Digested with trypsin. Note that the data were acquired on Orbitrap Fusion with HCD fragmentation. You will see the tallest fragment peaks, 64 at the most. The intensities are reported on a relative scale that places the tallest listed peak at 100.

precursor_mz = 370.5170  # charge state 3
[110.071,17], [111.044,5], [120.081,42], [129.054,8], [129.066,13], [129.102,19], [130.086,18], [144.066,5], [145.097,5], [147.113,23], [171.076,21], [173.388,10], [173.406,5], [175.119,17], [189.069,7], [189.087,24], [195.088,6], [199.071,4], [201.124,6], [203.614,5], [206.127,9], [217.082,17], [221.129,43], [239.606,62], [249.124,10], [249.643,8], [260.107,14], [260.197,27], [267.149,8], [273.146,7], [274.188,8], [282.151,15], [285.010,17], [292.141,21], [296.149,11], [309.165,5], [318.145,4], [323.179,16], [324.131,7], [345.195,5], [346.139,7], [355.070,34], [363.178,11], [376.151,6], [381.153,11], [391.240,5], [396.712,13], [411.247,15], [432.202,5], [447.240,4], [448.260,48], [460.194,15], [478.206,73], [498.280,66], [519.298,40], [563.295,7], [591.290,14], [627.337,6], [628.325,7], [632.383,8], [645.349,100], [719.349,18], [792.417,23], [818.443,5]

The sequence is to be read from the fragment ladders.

The 3+ precursor ion, m/z 370.5170, has neutral mass 1108.529 Da.

y series read C-terminus first; origin at water plus a proton (19.018):
y1 175.119: +156.101 = R
y2 274.188: +99.069 = V
y3 411.247: +137.059 = H
y4 498.280: +87.033 = S
y5 645.349: +147.069 = F
y6 792.417: +147.068 = F
Difference between MH+ and the last y ion: 317.12 = a gap that could be M + W

These singly charged ions give only part of the sequence: [317.12]FFSHVR.

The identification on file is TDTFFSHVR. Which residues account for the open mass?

Gap 317.12 -> TDT (317.122)
Whole peptide: calculated 1108.530 Da, measured 1108.529.

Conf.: confident, 99%
Peak annotations:
ion	m/z
imm H	110.071
imm F	120.081
y1	175.119
a2	189.087
b2-H2O	199.071
y3²⁺	206.127
b2	217.082
y4²⁺	249.643
y2	274.188
y5²⁺	323.179
y6²⁺	396.712
y3	411.247
y7²⁺	447.240
y4	498.280
y5-H2O	627.337
y5-NH3	628.325
y5	645.349
y6	792.417